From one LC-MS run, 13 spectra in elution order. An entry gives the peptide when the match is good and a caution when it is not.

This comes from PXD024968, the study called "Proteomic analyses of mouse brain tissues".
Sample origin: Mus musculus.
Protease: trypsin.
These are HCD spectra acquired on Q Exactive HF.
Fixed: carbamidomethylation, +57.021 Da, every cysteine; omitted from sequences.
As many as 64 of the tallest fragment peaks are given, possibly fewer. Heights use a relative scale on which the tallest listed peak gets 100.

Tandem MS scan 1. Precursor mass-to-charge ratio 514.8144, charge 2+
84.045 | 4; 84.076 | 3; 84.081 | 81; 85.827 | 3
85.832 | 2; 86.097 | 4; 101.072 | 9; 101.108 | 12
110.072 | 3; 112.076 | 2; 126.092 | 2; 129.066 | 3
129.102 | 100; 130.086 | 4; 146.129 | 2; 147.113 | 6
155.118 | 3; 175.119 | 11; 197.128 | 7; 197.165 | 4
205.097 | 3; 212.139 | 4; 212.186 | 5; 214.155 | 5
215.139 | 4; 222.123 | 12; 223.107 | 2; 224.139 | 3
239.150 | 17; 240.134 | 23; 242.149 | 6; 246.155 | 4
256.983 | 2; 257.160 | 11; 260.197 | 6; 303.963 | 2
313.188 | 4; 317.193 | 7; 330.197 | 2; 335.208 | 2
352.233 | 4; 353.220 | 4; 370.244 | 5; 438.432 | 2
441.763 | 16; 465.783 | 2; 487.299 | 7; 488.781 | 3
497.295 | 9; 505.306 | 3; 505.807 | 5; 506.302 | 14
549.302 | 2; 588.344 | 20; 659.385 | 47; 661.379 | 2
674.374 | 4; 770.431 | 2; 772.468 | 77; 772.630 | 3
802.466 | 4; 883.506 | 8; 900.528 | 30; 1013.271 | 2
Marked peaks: 84.045 imm(Q-NH3), 84.081 imm(K-NH3), 86.097 imm(L/I), 101.072 a1, 101.108 imm(K), 129.102 y1-H2O, 130.086 y1-NH3, 147.113 y1, 239.150 b2-H2O, 240.134 b2-NH3, 257.160 b2, 260.197 y2, 330.197 y5++, 352.233 b3-H2O, 353.220 b3-NH3, 370.244 b3, 441.763 b7++, 505.807 precursor-H2O++, 506.302 precursor-NH3++, 659.385 y5, 772.468 y6
Call: QKIRDQLK
Confidence: probable, 90%

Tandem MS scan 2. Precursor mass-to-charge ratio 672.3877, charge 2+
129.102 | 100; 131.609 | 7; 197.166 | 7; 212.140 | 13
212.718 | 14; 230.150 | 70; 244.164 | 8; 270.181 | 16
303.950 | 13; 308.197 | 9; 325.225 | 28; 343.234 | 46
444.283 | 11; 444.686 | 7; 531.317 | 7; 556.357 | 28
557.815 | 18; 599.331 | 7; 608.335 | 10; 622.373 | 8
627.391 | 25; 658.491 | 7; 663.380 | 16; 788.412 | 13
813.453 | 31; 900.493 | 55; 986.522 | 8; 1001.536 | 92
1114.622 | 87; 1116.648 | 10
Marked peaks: 129.102 y1-H2O, 212.140 b2-H2O, 230.150 b2, 325.225 b3-H2O, 343.234 b3, 444.283 b4, 531.317 b5, 556.357 y5, 557.815 y11++, 599.331 b12++, 627.391 y6, 663.380 precursor-H2O++, 788.412 b8, 813.453 y8, 900.493 y9, 1001.536 y10, 1114.622 y11
Call: TKLTSGEAPGVRK
Confidence: secure, 99%

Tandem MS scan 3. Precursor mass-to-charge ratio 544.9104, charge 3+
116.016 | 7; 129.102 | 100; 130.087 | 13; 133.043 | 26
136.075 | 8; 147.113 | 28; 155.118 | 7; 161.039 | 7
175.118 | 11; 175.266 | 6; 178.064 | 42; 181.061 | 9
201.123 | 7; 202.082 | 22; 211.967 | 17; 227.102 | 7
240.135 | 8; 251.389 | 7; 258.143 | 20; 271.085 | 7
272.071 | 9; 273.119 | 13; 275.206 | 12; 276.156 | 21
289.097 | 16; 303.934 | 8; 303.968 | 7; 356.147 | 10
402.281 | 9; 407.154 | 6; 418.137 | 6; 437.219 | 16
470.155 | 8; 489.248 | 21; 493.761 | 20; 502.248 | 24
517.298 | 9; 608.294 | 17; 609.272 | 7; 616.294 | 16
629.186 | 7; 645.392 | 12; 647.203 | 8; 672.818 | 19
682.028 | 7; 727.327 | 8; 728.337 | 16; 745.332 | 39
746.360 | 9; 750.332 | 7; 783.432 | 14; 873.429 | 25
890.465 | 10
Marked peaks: 129.102 y1-H2O, 130.087 y1-NH3, 133.043 a1, 147.113 y1, 227.102 internal-PE, 258.143 y2-H2O, 271.085 b2-H2O, 272.071 b2-NH3, 276.156 y2, 289.097 b2, 356.147 internal-PEE, 418.137 b3, 437.219 y7++, 493.761 y8++, 502.248 y4, 608.294 y11++, 616.294 y5, 647.203 b6, 672.818 y12++, 727.327 y6-H2O, 728.337 y13-NH3++, 745.332 y6, 873.429 y7
Call: CQEGGDIKENPEEK
Confidence: secure, 99%

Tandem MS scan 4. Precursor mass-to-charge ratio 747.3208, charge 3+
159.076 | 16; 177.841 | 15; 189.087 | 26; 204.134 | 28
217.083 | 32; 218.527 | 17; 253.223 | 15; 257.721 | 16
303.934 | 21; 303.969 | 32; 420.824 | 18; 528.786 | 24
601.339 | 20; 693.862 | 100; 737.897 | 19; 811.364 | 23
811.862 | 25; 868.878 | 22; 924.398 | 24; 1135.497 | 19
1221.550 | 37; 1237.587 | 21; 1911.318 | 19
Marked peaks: 159.076 b2, 204.134 y2, 811.364 y17++, 811.862 y17++ isotope, 868.878 y18++, 924.398 y19-H2O++, 1221.550 y12
Call: ASSEEDGTNGASEASDEKEAAGK
Confidence: uncertain, 60%

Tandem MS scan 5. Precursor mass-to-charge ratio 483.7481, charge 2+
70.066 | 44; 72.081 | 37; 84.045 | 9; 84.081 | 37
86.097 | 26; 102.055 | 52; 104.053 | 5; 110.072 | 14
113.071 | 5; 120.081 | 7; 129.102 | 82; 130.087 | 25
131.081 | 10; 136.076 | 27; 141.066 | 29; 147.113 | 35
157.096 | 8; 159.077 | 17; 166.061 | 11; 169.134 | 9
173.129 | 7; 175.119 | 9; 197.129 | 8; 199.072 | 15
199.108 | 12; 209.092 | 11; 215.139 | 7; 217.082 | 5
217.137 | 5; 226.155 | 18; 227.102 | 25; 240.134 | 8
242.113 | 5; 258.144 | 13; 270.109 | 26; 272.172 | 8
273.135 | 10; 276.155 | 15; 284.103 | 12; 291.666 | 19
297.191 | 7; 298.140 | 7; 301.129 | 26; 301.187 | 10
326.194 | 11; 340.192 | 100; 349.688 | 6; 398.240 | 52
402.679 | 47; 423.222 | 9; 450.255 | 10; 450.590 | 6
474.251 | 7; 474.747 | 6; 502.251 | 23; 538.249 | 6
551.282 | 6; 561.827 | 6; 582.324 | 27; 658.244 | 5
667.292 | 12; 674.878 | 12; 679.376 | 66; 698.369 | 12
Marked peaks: 70.066 imm(P), 84.045 imm(E-H2O), 84.081 imm(K-NH3), 102.055 imm(E), 129.102 y1-H2O, 130.087 y1-NH3, 131.081 a2, 141.066 b2-H2O, 147.113 y1, 159.077 b2, 270.109 b3-H2O, 291.666 y6++, 301.187 y3, 340.192 y7++, 398.240 y4, 474.747 precursor-H2O++, 582.324 y6, 679.376 y7
Call: ASEPPSPPGK
Confidence: secure, 99%

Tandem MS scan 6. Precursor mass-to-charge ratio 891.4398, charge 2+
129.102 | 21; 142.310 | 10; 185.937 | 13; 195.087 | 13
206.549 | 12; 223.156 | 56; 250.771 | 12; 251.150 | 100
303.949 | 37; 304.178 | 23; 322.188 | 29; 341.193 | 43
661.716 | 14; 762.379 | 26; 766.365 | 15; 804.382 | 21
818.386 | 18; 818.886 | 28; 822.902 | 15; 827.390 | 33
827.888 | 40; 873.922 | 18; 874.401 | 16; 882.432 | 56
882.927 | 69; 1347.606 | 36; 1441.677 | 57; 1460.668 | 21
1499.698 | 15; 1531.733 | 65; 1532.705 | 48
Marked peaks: 129.102 y1-H2O, 195.087 internal-GH, 223.156 a2, 251.150 b2, 304.178 b3-H2O, 322.188 b3, 341.193 y3, 766.365 y14++, 818.386 b15++, 818.886 b15++ isotope, 822.902 y15++, 882.432 precursor-H2O++, 882.927 precursor-NH3++, 1347.606 y12, 1441.677 b13, 1460.668 y13, 1531.733 y14
Call: HLALSNNFRGESDGHK
Confidence: probable, 90%

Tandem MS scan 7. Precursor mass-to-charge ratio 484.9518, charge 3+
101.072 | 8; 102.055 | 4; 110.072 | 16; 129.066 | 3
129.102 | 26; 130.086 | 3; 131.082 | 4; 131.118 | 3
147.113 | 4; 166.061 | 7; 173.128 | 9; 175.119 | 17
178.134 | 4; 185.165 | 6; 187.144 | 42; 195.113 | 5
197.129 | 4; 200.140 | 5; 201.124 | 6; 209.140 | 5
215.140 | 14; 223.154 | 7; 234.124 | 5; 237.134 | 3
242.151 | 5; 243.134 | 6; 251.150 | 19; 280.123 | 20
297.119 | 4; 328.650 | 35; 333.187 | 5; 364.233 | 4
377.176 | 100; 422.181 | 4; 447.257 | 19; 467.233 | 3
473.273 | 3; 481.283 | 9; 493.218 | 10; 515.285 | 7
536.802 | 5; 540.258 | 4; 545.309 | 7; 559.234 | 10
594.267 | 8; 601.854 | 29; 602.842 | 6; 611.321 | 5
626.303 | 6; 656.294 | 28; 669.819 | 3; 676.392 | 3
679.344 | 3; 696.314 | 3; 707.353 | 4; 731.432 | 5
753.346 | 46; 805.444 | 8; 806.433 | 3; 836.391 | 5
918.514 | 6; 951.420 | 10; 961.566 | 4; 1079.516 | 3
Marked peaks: 101.072 imm(Q), 102.055 imm(E), 110.072 imm(H), 175.119 y1, 223.154 a2, 251.150 b2, 364.233 b3, 447.257 y10+++, 481.283 y7++, 536.802 y8-NH3++, 545.309 y8++, 601.854 y9++, 961.566 y7
Call: LHLQPIKEYRR
Confidence: probable, 90%
Looks chimeric with: LSTAKDELTCSAR (3+, m/z 484.58): 201.124 b2, 333.187 y3, 493.218 y4, 594.267 y5, 707.353 y6, 836.391 y7, 951.420 y8, 1079.516 y9

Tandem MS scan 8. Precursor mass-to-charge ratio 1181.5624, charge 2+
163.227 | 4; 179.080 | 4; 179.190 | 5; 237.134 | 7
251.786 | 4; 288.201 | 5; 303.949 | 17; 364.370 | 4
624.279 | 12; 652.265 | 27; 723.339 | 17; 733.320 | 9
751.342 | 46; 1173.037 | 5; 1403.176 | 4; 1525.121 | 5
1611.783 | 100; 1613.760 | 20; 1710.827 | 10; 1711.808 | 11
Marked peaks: 237.134 internal-HV, 288.201 y2, 624.279 a5, 652.265 b5, 723.339 a6, 733.320 b6-H2O, 751.342 b6, 1173.037 precursor-NH3++, 1611.783 y14, 1710.827 y15, 1711.808 b15
Call: YSTYHVPTKEETSTSYAELR
Confidence: uncertain, 60%

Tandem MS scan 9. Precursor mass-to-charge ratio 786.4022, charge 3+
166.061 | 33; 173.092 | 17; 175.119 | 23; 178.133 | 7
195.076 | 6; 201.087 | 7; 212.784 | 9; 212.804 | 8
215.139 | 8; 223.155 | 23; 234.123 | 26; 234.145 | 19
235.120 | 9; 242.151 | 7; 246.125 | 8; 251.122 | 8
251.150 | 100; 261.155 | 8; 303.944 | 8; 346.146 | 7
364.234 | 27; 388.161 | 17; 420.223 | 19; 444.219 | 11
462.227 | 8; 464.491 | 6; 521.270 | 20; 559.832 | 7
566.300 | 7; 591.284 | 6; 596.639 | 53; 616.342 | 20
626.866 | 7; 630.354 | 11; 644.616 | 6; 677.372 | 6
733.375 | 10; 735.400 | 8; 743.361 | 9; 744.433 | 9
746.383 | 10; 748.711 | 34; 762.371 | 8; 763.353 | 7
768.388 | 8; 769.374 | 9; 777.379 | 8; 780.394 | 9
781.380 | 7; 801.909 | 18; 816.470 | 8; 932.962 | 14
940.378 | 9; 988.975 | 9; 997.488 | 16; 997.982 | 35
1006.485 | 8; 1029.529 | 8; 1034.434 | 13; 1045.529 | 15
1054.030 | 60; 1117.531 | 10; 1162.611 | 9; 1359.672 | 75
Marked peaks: 223.155 a2, 234.145 y2, 251.150 b2, 364.234 b3, 420.223 y3, 521.270 y4, 559.832 y9++, 616.342 y5-H2O, 735.400 y6, 748.711 y18+++, 762.371 b12++, 763.353 b6-H2O, 780.394 precursor-H2O+++, 781.380 b6, 816.470 y7-H2O, 932.962 y15++, 988.975 y16-NH3++, 997.488 y16++, 997.982 y16++ isotope, 1045.529 y17-NH3++, 1054.030 y17++
Call: IHLECQVDEDRKVTITWSK
Confidence: secure, 99%

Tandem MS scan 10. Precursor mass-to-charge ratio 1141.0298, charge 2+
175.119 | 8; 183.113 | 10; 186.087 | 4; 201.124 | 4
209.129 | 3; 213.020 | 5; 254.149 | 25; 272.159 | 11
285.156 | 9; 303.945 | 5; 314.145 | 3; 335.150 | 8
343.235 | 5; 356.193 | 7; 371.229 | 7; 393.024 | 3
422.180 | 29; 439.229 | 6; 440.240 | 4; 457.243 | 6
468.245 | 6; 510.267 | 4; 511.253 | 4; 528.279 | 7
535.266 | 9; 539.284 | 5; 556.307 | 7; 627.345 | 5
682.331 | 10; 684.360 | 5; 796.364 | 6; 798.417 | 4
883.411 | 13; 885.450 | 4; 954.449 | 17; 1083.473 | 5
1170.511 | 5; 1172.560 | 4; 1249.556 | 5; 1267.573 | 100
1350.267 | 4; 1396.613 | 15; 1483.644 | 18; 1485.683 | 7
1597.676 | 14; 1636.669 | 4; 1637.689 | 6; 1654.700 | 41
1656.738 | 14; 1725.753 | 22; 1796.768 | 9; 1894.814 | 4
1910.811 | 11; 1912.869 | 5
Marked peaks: 175.119 y1, 183.113 b2-H2O, 186.087 internal-NA, 201.124 b2, 254.149 b3-H2O, 272.159 b3, 285.156 internal-AVN, 314.145 internal-NAAG, 335.150 y2, 343.235 a4, 356.193 internal-AVNA, 371.229 b4, 422.180 y3, 468.245 b5-NH3, 535.266 y4, 539.284 b6-NH3, 556.307 b6, 627.345 b7, 682.331 y5, 684.360 b8, 796.364 y6, 798.417 b9, 883.411 y7, 885.450 b10, 954.449 y8, 1083.473 y9, 1170.511 y10, 1249.556 y11-H2O, 1267.573 y11, 1396.613 y12, 1483.644 y13, 1485.683 b16, 1597.676 y14, 1637.689 y15-NH3, 1654.700 y15, 1725.753 y16, 1796.768 y17, 1910.811 y18
Call: VTAVNAAGNSEPSEASNFISCR
Confidence: secure, 99%

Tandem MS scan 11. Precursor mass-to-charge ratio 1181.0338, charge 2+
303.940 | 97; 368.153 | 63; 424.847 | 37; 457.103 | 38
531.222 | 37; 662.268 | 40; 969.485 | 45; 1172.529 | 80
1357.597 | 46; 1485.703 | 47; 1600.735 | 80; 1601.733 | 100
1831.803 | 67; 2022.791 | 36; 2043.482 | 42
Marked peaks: 368.153 b3, 531.222 b4, 662.268 b5, 969.485 y7, 1172.529 precursor-NH3++, 1357.597 y10, 1485.703 y11, 1600.735 y12, 1601.733 y12 isotope
Call: ETHYMVDKCVENQIYEFR
Confidence: probable, 90%

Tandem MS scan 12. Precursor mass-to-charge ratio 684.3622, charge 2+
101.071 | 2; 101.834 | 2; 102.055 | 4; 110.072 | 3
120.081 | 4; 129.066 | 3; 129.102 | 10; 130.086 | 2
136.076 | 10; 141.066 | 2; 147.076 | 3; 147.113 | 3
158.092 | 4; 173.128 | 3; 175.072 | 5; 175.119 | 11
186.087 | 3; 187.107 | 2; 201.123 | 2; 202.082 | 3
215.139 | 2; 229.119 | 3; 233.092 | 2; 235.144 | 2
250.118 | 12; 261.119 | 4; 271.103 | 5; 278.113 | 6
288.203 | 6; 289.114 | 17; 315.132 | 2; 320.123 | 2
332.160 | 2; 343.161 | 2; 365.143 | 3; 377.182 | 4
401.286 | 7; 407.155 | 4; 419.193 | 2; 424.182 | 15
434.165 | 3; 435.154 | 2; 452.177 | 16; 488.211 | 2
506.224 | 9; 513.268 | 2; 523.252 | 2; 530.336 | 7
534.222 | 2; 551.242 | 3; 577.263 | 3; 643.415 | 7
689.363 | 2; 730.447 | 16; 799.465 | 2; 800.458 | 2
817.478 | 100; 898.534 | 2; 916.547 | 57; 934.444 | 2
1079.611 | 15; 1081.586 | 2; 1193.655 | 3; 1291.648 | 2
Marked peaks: 102.055 imm(E), 136.076 imm(Y), 147.076 a2, 158.092 y1-NH3, 173.128 internal-SL-CO, 175.072 b2, 175.119 y1, 187.107 internal-VS, 201.123 internal-SL, 202.082 internal-SN, 250.118 internal-NY-CO, 261.119 a3, 271.103 b3-H2O, 278.113 internal-NY, 288.203 y2, 289.114 b3, 365.143 internal-SNY, 377.182 internal-NYV, 401.286 y3, 424.182 a4, 434.165 b4-H2O, 435.154 b4-NH3, 452.177 b4, 523.252 a5, 530.336 y4, 534.222 b5-NH3, 551.242 b5, 643.415 y5, 730.447 y6, 799.465 y7-H2O, 800.458 y7-NH3, 817.478 y7, 898.534 y8-H2O, 916.547 y8, 1079.611 y9, 1193.655 y10
Call: SSNYVSSLEILR
Confidence: secure, 99%

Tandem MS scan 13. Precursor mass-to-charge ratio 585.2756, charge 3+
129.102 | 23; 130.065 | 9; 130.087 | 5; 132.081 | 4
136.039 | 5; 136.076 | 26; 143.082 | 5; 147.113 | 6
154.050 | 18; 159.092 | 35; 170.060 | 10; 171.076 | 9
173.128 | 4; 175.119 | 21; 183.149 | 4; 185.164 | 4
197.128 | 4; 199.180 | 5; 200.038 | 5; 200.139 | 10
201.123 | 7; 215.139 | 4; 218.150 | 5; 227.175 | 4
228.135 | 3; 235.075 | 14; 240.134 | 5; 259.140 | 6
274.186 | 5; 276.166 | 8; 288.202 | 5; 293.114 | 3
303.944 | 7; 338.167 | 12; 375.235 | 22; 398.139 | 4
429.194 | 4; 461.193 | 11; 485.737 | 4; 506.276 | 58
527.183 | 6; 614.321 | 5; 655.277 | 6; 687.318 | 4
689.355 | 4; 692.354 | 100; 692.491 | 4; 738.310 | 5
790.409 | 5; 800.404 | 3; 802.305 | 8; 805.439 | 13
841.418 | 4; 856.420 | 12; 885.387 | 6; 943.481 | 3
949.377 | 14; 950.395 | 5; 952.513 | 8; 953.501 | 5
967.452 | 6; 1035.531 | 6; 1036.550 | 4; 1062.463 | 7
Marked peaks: 136.076 imm(Y), 159.092 imm(W), 171.076 b2-CH4SO, 173.128 internal-VT-CO, 175.119 y1, 201.123 internal-VT, 235.075 b2, 259.140 y2-NH3, 276.166 y2, 293.114 internal-YE, 338.167 y5-NH3++, 375.235 y3, 398.139 b3, 506.276 y4, 527.183 b4, 614.321 y9++, 655.277 b5, 692.354 y5, 738.310 b6-CH4SO, 802.305 b6, 805.439 y6, 885.387 b7-CH4SO, 949.377 b7, 952.513 y7, 1062.463 b8
Call: SM[+15.9949]YEKM[+15.9949]FLWMVTR
Confidence: secure, 99%